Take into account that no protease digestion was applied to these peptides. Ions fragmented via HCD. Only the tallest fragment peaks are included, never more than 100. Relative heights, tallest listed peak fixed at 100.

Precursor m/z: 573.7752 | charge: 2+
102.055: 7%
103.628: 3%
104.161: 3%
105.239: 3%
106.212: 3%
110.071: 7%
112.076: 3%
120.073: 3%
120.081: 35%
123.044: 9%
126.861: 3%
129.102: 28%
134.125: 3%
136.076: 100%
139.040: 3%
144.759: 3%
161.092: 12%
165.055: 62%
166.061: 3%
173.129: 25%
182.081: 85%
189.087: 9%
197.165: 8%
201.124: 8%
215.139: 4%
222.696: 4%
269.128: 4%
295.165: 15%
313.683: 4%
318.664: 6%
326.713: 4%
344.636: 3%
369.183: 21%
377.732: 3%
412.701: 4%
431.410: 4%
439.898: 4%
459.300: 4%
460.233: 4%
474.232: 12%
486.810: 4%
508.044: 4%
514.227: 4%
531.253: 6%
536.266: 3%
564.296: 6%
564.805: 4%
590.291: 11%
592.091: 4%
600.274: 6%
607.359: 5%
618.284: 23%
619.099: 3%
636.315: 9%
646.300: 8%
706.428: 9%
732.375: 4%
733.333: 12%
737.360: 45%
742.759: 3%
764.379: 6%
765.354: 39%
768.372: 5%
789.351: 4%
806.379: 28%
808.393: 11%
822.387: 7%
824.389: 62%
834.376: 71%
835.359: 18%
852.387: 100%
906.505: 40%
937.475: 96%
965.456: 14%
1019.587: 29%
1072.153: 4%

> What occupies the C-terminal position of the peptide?
Tyrosine, Y.

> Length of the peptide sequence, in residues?
The peptide has 10 residues.

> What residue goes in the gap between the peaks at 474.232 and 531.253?
The spacing of 57.021 matches glycine (G), whose residue mass is 57.021.

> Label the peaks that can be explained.
182.081 → y1 +Y
295.165 → y2 +L
189.087 → b2 +TS
474.232 → b4 +ER
531.253 → b5 +G
618.284 → b6 +S
765.354 → b7 +F
852.387 → b8 +S
514.227 → b5-NH3
600.274 → b6-H2O
834.376 → b8-H2O
835.359 → b8-NH3
161.092 → a2
590.291 → a6
737.360 → a7
824.389 → a8
173.129 → int SL-CO
201.124 → int SL
102.055 → imm. E
120.081 → imm. F
136.076 → imm. Y

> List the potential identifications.
* TSERGSFSLY	0.99

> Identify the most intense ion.
What appears at m/z 852.387 is b8, namely the first 8 residues (TSERGSFS), charge 1+.

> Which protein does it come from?
Transcription factor 12 (TCF12, Q99081), residues 111 to 120.